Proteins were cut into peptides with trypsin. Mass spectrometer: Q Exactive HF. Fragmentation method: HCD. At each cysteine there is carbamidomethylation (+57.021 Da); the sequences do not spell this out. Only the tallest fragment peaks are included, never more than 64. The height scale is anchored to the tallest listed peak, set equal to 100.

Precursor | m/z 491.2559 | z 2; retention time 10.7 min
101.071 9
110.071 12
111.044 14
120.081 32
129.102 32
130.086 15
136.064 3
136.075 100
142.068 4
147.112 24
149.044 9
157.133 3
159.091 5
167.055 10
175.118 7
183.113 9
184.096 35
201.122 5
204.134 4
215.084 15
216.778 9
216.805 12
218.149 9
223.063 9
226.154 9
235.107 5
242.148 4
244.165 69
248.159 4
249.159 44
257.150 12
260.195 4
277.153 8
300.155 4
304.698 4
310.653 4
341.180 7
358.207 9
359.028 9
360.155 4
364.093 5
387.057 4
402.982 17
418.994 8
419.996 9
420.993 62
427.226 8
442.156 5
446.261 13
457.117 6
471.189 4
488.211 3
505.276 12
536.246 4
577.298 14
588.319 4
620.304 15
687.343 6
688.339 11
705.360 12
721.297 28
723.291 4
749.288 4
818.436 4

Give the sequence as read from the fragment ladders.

Precursor neutral mass is 980.497 Da (m/z 491.2559, charge state 2+).

y ladder, starting at 19.018 for water plus a proton, read from the C-terminus:
y1 147.112: +128.094 = K
y2 218.149: +71.037 = A
y ion 446.261: +228.112 = possibly D + L/I, or E + V, or M + P (order not shown)
y ion 577.298: +131.037 = M
y ion 705.360: +128.062 = Q
y ion 818.436: +113.076 = L/I
Subtract the last y ion from the whole peptide (MH+): 163.07 = Y

b ions read from the N-terminal end; the starting point is a proton (1.007):
b2 277.153: +276.146 = possibly L/I + Y (order not shown)
b4 536.246: +259.093 = possibly C(+57.02) + V, or M + Q (order not shown)
The gap from the last b ion to the whole peptide (MH+, less water) is 427.25, which corresponds to residues left unassigned

Sequence with mass gaps: YLQM[228.112 Da]AK. Leu and Ile weigh the same, so both are written L.

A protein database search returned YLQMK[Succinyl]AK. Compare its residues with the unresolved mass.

K[Succinyl] accounts for the 228.112 gap (calc. 228.111).
Total: 980.500 Da calculated, 980.497 Da from the precursor.

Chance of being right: 99%
Annotated peaks:
y1: 147.112
y2: 218.149
y3: 446.261
y4: 577.298
y5: 705.360
y6: 818.436
b2: 277.153
b4: 536.246
y1-H2O: 129.102
y1-NH3: 130.086
y2-NH3: 201.122
y5-NH3: 688.339
a2: 249.159
immonium Q: 101.071
immonium Y: 136.075